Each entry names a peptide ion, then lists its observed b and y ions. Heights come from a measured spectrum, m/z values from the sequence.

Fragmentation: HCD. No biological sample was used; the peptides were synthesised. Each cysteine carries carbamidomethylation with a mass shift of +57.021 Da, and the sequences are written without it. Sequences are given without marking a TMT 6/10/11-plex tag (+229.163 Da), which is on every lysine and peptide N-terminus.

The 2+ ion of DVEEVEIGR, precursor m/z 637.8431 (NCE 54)
175.119,58 y1
232.140,17 y2
345.197,100 b1
444.266,31 b2
474.267,2 y4
573.308,50 b3
702.351,25 b4
801.419,1 b5
930.489,1 y8

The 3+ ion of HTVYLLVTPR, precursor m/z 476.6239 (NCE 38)
175.119,36 y1
184.118,17 b1(2+)
234.642,37 b2(2+)
272.172,44 y2
284.176,31 b3(2+)
365.708,30 b4(2+)
367.229,77 b1
373.219,47 y3
422.250,3 b5(2+)
468.277,97 b2
472.288,100 y4
567.345,95 b3
585.372,99 y5
698.456,37 y6
730.409,50 b4
843.493,13 b5
861.519,24 y7
956.577,1 b6

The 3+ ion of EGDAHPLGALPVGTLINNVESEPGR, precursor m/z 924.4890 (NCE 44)
175.119,13 y1
232.140,1 y2
329.193,30 y3
359.213,6 b1
370.182,31 b5(2+)
416.234,3 b2
418.709,5 b6(2+)
458.236,1 y4
475.251,4 b7(2+)
503.761,9 b8(2+)
531.261,100 b3
539.280,4 b9(2+)
545.268,7 y5
602.298,74 b4
674.310,3 y6
693.355,2 y13(2+)
739.357,39 b5
773.379,2 y7
887.422,2 y8
1001.465,2 y9
1006.516,2 b8
1049.578,1 b19(2+)
1114.549,2 y10
1385.702,1 y13
1581.823,1 y15